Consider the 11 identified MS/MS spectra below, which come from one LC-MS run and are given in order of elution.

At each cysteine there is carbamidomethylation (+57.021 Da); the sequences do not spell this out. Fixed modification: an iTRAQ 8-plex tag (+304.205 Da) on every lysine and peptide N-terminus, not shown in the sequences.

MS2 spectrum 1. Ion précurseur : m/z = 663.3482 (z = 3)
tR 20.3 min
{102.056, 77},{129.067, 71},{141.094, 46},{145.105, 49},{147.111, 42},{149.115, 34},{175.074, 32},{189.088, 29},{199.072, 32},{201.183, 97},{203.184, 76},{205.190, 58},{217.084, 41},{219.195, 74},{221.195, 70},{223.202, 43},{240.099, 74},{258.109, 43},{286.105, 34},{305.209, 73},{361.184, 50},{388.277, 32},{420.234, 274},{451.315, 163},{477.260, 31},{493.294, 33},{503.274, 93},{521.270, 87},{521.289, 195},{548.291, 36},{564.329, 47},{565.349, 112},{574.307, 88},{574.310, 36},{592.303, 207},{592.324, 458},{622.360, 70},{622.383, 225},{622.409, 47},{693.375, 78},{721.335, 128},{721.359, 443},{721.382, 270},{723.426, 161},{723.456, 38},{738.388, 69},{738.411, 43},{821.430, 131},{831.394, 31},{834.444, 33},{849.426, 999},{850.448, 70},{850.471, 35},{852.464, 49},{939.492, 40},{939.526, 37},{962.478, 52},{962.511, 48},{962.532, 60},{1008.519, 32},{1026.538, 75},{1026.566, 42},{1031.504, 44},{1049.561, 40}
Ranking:
1. DTAEQISSETGNK (very strong, 99%)
PTMs: only the fixed ones; Bonds covered: 11 of 12; Source protein: 2,4-dienoyl-CoA reductase 1 (NADK, A0ABI7YMC4)
Fragment assignments:
- 102.06: Imm-E
- 240.10: EQ-H2O internal
- 258.11: EQ internal
- 420.23: b1
- 451.32: y1
- 493.29: a2
- 503.27: b2-H2O
- 521.29: b2
- 564.33: a3
- 574.31: b3-H2O
- 592.32: b3
- 622.38: y3
- 693.38: a4
- 721.36: b4
- 723.43: y4
- 821.43: a5
- 849.43: b5
- 852.46: y5
- 939.49: y6
- 962.51: b6
- 1008.52: y7-H2O
- 1026.54: y7
- 1049.56: b7

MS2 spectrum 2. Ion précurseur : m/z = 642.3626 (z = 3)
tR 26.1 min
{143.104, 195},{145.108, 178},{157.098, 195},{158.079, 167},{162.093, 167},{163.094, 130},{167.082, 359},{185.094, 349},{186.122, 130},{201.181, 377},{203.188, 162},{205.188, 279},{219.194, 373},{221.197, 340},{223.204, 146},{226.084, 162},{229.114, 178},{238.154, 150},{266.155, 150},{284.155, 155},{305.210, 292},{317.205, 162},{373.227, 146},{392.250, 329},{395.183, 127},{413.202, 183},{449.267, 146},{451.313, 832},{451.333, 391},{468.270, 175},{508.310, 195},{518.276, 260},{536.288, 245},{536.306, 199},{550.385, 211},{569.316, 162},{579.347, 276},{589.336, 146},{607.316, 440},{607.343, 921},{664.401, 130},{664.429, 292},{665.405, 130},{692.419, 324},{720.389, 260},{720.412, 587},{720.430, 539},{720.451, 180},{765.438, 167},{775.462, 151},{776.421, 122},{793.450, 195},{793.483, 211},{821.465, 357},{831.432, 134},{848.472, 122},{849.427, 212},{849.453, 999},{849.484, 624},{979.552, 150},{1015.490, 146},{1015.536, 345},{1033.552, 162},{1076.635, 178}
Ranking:
1. SGSALEPSVENVK (very strong, 99%)
PTMs: only the fixed ones; Bonds covered: 11 of 12; Source protein: protein-serine/threonine phosphatase (PPM1B, A0ABI7XXW5)
Fragment assignments:
- 392.25: b1
- 413.20: EPSV internal
- 449.27: b2
- 451.31: y1
- 508.31: a3
- 536.31: b3
- 550.39: y2
- 589.34: b4-H2O
- 607.34: b4
- 664.43: y3
- 720.41: b5
- 775.46: y4-H2O
- 793.48: y4
- 821.47: a6
- 849.45: b6
- 1015.54: b8-H2O
- 1033.55: b8
- 1076.64: y7

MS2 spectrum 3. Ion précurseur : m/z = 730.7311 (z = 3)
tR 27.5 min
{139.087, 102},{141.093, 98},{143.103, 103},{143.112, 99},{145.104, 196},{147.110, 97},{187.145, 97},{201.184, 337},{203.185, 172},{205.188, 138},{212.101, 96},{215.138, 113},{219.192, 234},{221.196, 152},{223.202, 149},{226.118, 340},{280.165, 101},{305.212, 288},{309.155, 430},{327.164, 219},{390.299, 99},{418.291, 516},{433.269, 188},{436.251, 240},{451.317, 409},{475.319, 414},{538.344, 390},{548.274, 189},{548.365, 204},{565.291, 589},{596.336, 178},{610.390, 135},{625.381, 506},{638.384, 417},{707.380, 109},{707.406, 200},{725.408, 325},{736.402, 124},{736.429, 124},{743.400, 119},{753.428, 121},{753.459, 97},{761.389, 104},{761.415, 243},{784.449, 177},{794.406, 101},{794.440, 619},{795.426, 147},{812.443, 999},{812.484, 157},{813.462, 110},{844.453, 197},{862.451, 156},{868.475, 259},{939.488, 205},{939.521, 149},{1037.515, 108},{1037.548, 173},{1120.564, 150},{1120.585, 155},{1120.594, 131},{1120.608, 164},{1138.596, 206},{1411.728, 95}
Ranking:
1. IGYSSPQTLADQSSK (very strong, 99%)
PTMs: only the fixed ones; Bonds covered: 13 of 14; Source protein: long-chain-fatty-acid--CoA ligase (ACSL3, A0ABI7ZPK7)
Fragment assignments:
- 187.15: TL-CO internal
- 215.14: TL internal
- 226.12: PQ internal
- 305.21: whole tag
- 309.16: PQT-H2O internal
- 327.16: PQT internal
- 390.30: a1
- 418.29: b1
- 451.32: y1
- 475.32: b2
- 538.34: y2
- 610.39: a3
- 625.38: y3
- 638.38: b3
- 707.41: b4-H2O
- 725.41: b4
- 736.40: y4-NH3
- 753.43: y4
- 784.45: a5
- 794.44: b5-H2O
- 812.44: b5
- 868.48: y5
- 939.52: y6
- 1037.55: b7
- 1120.59: b8-H2O
- 1138.60: b8

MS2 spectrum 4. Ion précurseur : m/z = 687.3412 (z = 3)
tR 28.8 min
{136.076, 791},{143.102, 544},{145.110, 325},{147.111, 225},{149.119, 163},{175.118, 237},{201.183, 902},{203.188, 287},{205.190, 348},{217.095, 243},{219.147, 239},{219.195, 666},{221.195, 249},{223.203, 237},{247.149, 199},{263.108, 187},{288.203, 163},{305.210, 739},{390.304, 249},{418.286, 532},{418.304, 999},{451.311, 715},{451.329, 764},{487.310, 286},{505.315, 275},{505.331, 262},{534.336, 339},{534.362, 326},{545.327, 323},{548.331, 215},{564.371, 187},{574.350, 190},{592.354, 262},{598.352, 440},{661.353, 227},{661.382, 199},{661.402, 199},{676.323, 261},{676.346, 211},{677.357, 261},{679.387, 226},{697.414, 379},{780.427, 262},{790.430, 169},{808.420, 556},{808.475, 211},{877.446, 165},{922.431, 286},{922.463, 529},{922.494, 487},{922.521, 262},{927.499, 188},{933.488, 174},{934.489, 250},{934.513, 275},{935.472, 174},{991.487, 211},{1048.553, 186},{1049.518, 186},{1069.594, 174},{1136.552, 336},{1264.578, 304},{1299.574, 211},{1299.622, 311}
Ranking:
1. LSSSENFDDYM(ox)K (very strong, 99%)
PTMs: oxidation on M11; Bonds covered: 10 of 11; Source protein: Cytosolic fatty-acid binding proteins domain-containing protein (FABP4, A0ABI7W7X0)
Fragment assignments:
- 136.08: Imm-Y
- 390.30: a1
- 418.30: b1
- 451.31: y1
- 487.31: b2-H2O
- 505.33: b2
- 564.37: a3
- 574.35: b3-H2O
- 592.35: b3
- 598.35: y2
- 661.38: b4-H2O
- 679.39: b4
- 790.43: b5-H2O
- 808.42: b5
- 922.49: b6
- 991.49: y5
- 1299.62: b9

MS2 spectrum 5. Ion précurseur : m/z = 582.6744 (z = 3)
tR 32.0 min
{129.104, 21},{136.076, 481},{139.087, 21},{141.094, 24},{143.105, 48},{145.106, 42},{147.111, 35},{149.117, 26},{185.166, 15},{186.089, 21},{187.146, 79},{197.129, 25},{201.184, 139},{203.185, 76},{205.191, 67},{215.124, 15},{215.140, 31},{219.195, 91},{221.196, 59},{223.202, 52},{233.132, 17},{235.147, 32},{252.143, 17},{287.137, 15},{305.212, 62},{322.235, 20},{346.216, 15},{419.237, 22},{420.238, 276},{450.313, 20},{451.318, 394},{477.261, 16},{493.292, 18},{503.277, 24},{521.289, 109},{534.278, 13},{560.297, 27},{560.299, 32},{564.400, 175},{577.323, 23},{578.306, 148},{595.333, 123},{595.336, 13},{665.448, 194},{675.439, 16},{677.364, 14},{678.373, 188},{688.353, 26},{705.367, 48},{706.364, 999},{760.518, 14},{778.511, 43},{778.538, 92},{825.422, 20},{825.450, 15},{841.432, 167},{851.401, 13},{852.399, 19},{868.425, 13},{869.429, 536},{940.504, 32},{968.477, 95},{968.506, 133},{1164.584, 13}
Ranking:
1. DTGQYVLTLK (very strong, 99%)
PTMs: only the fixed ones; Bonds covered: 9 of 9; Source protein: Titin (TTN, A0ABI8A553)
Fragment assignments:
- 136.08: Imm-Y
- 187.15: LT-CO internal
- 197.13: LT-H2O internal
- 215.14: LT internal
- 287.14: TGQ internal
- 305.21: whole tag
- 420.24: b1
- 451.32: y1
- 493.29: a2
- 503.28: b2-H2O
- 521.29: b2
- 560.30: b3-H2O
- 564.40: y2
- 578.31: b3
- 665.45: y3
- 678.37: a4
- 688.35: b4-H2O
- 706.36: b4
- 760.52: y4-H2O
- 778.54: y4
- 841.43: a5
- 852.40: b5-NH3
- 869.43: b5
- 940.50: a6
- 968.51: b6

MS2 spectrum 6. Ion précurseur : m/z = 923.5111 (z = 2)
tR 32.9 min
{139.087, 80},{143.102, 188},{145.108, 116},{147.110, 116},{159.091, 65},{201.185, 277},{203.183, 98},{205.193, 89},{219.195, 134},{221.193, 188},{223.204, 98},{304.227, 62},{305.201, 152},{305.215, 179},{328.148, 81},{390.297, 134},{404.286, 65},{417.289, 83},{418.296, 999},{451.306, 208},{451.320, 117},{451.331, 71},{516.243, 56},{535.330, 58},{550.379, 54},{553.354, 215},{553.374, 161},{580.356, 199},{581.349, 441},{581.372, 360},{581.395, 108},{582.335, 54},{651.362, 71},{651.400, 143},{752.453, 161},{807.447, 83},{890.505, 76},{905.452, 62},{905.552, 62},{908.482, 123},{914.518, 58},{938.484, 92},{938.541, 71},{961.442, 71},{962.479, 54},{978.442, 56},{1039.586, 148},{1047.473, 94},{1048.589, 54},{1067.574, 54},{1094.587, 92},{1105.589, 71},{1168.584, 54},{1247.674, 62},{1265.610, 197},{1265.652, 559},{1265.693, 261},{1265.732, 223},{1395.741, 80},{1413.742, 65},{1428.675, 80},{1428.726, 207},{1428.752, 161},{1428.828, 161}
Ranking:
1. LYPETWTAEK (very strong, 99%)
PTMs: only the fixed ones; Bonds covered: 8 of 9; Source protein: NADH dehydrogenase [ubiquinone] 1 alpha subcomplex assembly factor 4 (NDUFAF4, A0ABI7WVU3)
Fragment assignments:
- 159.09: Imm-W
- 305.22: whole tag
- 328.15: PET internal
- 390.30: a1
- 418.30: b1
- 451.32: y1
- 553.37: a2
- 580.36: y2
- 581.35: b2
- 651.40: y3
- 752.45: y4
- 807.45: b4
- 890.51: b5-H2O
- 914.52: p-H2O^2+
- 938.54: y5
- 1039.59: y6
- 1094.59: b6
- 1247.67: y8-H2O
- 1265.65: y8
- 1428.73: y9

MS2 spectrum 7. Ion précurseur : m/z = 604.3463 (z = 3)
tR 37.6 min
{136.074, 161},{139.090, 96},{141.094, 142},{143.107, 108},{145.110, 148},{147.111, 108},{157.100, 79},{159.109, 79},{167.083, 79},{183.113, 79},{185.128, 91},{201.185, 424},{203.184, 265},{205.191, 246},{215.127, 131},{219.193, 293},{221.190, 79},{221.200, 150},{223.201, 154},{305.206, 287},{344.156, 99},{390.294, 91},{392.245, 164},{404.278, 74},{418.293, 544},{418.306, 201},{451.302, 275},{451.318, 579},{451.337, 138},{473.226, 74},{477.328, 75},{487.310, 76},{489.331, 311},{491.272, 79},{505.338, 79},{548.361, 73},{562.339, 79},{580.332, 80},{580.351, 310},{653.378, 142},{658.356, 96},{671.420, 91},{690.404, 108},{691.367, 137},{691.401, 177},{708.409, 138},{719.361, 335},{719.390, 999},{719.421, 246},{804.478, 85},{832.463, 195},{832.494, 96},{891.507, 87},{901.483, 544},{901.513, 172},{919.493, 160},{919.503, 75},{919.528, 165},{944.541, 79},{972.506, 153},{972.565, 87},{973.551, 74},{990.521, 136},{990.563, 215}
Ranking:
1. LADDLSALQEK (very strong, 99%)
PTMs: only the fixed ones; Bonds covered: 9 of 10; Source protein: Nuclear mitotic apparatus protein 1 N-terminal hook domain-containing protein (NUMA1, A0ABI8A9V2)
Fragment assignments:
- 390.29: a1
- 418.29: b1
- 451.32: y1
- 489.33: b2
- 562.34: y2-H2O
- 580.35: y2
- 690.40: y3-H2O
- 691.40: y3-NH3
- 708.41: y3
- 719.39: b4
- 804.48: y4-NH3
- 832.46: b5
- 891.51: a6
- 901.48: b6-H2O
- 919.50: b6
- 972.51: b7-H2O
- 990.52: b7

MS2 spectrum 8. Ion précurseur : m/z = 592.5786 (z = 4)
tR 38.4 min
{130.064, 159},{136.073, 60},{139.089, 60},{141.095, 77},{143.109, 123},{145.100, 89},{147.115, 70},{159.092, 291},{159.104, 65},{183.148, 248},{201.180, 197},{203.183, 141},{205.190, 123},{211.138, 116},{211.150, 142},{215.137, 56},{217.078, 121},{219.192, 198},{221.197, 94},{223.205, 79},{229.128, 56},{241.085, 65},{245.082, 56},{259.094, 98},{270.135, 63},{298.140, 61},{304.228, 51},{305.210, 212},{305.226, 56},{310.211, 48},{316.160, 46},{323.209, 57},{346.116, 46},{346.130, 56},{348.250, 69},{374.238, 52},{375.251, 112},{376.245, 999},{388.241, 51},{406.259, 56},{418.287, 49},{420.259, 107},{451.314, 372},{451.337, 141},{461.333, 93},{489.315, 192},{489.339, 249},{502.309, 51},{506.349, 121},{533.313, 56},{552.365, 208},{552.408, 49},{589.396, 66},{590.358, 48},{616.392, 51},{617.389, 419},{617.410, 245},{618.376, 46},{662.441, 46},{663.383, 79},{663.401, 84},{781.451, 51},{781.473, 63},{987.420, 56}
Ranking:
1. ALQPIVSEEEWTQTK (strong, 90%)
PTMs: only the fixed ones; Bonds covered: 6 of 14; Source protein: Choline/carnitine acyltransferase domain-containing protein (CRAT, A0ABI7XV32)
Fragment assignments:
- 159.09: Imm-W
- 305.21: whole tag
- 310.21: PIV internal
- 348.25: a1
- 376.25: b1
- 451.31: y1
- 461.33: a2
- 489.34: b2
- 552.37: y2
- 589.40: a3
- 617.39: b3
- 663.40: y3-NH3
- 781.47: y4

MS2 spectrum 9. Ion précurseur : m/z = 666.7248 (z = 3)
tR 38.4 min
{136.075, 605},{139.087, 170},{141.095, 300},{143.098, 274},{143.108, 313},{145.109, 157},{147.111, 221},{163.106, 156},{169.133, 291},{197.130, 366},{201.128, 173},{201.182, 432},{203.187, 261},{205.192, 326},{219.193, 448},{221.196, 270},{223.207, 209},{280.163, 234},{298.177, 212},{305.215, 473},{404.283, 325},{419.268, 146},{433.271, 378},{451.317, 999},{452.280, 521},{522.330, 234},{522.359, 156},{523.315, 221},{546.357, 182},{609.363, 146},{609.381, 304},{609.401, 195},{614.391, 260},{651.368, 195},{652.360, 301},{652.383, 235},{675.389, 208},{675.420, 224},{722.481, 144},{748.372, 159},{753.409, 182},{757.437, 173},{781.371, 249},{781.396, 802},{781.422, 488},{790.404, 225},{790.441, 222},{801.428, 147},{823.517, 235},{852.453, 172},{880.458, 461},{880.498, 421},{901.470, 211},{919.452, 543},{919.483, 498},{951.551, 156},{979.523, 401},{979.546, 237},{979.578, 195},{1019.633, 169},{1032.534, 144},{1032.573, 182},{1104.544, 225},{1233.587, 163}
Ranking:
1. FAEEVVPVTISAK (very strong, 99%)
PTMs: only the fixed ones; Bonds covered: 11 of 12; Source protein: Acetyl-CoA acetyltransferase, mitochondrial (ACAT1, A0ABI7XE45)
Fragment assignments:
- 280.16: PVT-H2O internal
- 298.18: PVT internal
- 451.32: y1
- 452.28: b1
- 522.36: y2
- 523.32: b2
- 609.38: y3
- 609.40: y9^2+
- 652.36: b3
- 722.48: y4
- 753.41: a4
- 781.40: b4
- 823.52: y5
- 880.46: b5
- 979.55: b6
- 1019.63: y7

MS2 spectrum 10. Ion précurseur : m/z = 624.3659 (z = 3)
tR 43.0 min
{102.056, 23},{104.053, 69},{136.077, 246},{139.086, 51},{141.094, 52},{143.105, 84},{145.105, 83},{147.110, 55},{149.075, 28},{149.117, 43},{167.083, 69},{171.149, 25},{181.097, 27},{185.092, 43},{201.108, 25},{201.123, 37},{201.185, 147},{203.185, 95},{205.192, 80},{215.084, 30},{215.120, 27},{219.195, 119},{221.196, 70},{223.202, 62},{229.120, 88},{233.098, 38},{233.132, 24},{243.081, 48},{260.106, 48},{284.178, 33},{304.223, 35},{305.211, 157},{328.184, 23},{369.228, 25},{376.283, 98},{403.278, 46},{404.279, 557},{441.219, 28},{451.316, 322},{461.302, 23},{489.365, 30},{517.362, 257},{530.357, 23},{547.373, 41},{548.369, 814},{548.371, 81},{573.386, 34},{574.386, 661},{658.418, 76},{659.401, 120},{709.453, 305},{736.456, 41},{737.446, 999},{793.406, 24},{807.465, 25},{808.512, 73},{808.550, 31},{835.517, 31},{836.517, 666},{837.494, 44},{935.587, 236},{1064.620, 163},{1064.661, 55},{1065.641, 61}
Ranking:
1. VLGYVVEMQPK (very strong, 99%)
PTMs: only the fixed ones; Bonds covered: 9 of 10; Source protein: Titin (TTN, A0ABI8A553)
Fragment assignments:
- 102.06: Imm-E
- 104.05: Imm-M
- 136.08: Imm-Y
- 260.11: MQ internal
- 305.21: whole tag
- 328.18: VVE internal
- 376.28: a1
- 404.28: b1
- 451.32: y1
- 489.37: a2
- 517.36: b2
- 530.36: y2-H2O
- 548.37: y2
- 574.39: b3
- 658.42: y3-H2O
- 659.40: y3-NH3
- 709.45: a4
- 737.45: b4
- 807.47: y4
- 836.52: b5
- 935.59: b6
- 1064.62: b7

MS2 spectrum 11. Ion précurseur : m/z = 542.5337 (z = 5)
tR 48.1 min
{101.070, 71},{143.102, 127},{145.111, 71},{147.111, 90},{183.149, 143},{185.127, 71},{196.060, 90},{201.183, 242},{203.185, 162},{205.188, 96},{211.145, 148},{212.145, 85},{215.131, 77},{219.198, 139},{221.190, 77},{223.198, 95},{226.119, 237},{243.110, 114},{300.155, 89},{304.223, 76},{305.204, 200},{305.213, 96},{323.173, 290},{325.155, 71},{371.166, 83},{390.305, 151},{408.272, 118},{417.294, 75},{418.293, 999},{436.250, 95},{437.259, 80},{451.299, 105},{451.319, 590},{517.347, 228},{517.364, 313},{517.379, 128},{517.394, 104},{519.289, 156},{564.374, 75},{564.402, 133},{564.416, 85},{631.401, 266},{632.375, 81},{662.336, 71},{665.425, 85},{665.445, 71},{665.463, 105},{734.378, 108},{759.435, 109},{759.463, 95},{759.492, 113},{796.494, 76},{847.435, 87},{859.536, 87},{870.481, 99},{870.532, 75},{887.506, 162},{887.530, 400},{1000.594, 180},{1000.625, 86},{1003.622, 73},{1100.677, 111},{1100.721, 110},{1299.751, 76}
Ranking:
1. LVNQQLLADPLVPPQLTIK (very strong, 99%)
PTMs: only the fixed ones; Bonds covered: 11 of 18; Source protein: NADH-ubiquinone oxidoreductase 75 kDa subunit, mitochondrial (NDUFS1, A0ABI7ZB33)
Fragment assignments:
- 101.07: Imm-Q
- 300.16: LAD internal
- 305.21: whole tag
- 323.17: PPQ internal
- 371.17: NQQ internal
- 390.31: a1
- 418.29: b1
- 436.25: PPQL internal
- 451.32: y1
- 517.36: b2
- 564.40: y2
- 631.40: b3
- 632.38: PLVPPQ internal
- 665.45: y3
- 759.46: b4
- 887.53: b5
- 1000.63: b6
- 1100.68: y7
- 1299.75: b9

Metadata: organism=Felis catus. Experimental condition: time: 7 days post-infection. The protease here was trypsin. The data come from TripleTOF 5600.